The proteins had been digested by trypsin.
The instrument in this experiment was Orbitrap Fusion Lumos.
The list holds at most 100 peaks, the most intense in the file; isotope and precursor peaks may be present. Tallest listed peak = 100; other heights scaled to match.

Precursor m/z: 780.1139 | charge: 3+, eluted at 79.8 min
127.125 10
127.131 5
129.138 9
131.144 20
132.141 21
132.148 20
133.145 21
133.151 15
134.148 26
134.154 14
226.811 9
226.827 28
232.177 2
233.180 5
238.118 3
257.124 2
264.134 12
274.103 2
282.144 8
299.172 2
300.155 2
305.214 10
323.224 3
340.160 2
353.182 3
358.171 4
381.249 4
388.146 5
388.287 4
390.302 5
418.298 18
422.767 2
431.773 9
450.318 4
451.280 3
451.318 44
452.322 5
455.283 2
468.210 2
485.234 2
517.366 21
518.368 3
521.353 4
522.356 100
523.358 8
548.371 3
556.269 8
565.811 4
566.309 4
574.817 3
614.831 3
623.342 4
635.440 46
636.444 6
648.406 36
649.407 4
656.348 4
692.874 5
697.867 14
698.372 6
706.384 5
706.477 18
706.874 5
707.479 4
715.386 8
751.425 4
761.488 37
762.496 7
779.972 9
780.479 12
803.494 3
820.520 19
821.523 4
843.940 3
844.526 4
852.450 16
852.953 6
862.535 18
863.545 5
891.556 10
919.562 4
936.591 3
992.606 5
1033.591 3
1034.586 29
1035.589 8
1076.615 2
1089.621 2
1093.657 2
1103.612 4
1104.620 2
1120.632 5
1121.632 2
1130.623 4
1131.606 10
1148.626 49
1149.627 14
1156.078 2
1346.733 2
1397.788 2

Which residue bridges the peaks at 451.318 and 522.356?
The gap is 71.038, which matches alanine (A), residue mass 71.037.

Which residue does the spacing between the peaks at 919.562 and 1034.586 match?
The peaks are 115.024 apart, matching aspartate (D) with residue mass 115.027.

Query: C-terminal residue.
Lysine, K.

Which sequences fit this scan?
  [+304.2071]-LVMLTGDNPTTANAIAK[+304.2071] [0.99]

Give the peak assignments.
reporter ion	127.125
reporter ion	127.131
reporter ion	129.138
reporter ion	131.144
reporter ion	132.141
reporter ion	132.148
reporter ion	133.145
reporter ion	133.151
reporter ion	134.148
reporter ion	134.154
int(ANA)	257.124
int(TGD)	274.103
int(PTT-H2O)	282.144
int(NAI)	299.172
int(PTT)	300.155
whole tag	305.214
int(TANA)	358.171
int(TGDN)	388.146
a1+	390.302
b1+	418.298
y1+	451.318
y1+ 13C	452.322
int(PTTAN)	485.234
b2+	517.366
b2+ 13C	518.368
y2+	522.356
y2+ 13C	523.358
int(PTTANA)	556.269
y3+	635.440
y3+ 13C	636.444
b3+	648.406
b3+ 13C	649.407
y4+	706.477
y4+ 13C	707.479
b4+	761.488
b4+ 13C	762.496
y5-NH3+	803.494
y5+	820.520
y5+ 13C	821.523
b5-H2O+	844.526
b5+	862.535
b5+ 13C	863.545
y6+	891.556
b6+	919.562
y7+	992.606
b7+	1034.586
b7+ 13C	1035.589
y8-NH3+	1076.615
y8+	1093.657
a8+	1120.632
a8+ 13C	1121.632
b8-H2O+	1130.623
b8-NH3+	1131.606
b8+	1148.626
b8+ 13C	1149.627
b10+	1346.733

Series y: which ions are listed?
y1, y2, y3, y4, y5, y6, y7 and y8.

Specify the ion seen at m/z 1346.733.
Ion: b10+. m/z: 1346.733. Corresponds to the first 10 residues (LVMLTGDNPT), charge 1+.

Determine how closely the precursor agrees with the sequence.
The calculated m/z equals 780.1147; accordingly, the error equals -1.0 ppm.

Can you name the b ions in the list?
b1, b2, b3, b4, b5, b6, b7, b8 and b10.